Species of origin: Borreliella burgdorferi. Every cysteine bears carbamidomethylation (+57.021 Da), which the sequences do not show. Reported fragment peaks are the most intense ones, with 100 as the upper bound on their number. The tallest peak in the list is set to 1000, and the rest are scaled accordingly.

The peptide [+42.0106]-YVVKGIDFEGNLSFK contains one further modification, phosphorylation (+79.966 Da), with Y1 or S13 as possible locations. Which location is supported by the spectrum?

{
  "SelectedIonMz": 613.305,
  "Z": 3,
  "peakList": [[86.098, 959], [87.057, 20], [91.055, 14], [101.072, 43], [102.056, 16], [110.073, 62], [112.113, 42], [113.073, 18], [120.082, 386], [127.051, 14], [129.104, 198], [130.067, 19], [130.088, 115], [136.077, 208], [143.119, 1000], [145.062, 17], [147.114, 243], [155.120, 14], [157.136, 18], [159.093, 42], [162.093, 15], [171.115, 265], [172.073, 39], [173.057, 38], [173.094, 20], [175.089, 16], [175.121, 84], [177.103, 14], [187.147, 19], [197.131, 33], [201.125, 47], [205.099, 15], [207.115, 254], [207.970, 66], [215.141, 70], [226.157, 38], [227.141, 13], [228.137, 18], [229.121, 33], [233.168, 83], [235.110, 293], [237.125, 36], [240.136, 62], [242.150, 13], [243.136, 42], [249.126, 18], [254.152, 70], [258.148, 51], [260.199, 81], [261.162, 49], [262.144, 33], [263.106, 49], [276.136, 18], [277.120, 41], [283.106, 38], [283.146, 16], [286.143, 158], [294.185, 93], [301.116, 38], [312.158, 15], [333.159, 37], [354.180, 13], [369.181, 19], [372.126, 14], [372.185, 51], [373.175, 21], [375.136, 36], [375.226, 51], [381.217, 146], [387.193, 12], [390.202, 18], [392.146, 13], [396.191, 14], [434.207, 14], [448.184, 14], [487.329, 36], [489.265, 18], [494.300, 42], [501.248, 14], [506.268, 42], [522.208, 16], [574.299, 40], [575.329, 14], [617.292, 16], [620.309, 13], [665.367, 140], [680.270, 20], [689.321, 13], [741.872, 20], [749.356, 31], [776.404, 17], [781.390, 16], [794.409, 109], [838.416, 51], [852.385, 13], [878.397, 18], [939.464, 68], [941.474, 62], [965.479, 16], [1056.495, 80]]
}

Y1 accounts for y3 at 381.217, y6 at 665.367 and y7 at 794.409, which S13 cannot do. It sits on Y1: [+42.0106]-Y[+79.9663]VVKGIDFEGNLSFK.

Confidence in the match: confident
Annotated peaks: immonium L/I (86.098), immonium N (87.057), immonium E (102.056), immonium F (120.082), y1-H2O (129.104), y1-NH3 (130.088), immonium Y (136.077), y1 (147.114), int. EGN-H2O (283.106), int. GID (286.143), y2 (294.185), int. EGN (301.116), int. GNLS (372.185), y3 (381.217), int. DFE (392.146), int. FEGN (448.184), y4 (494.300), y6 (665.367), y7-H2O (776.404), y7 (794.409), y8 (941.474), y9 (1056.495)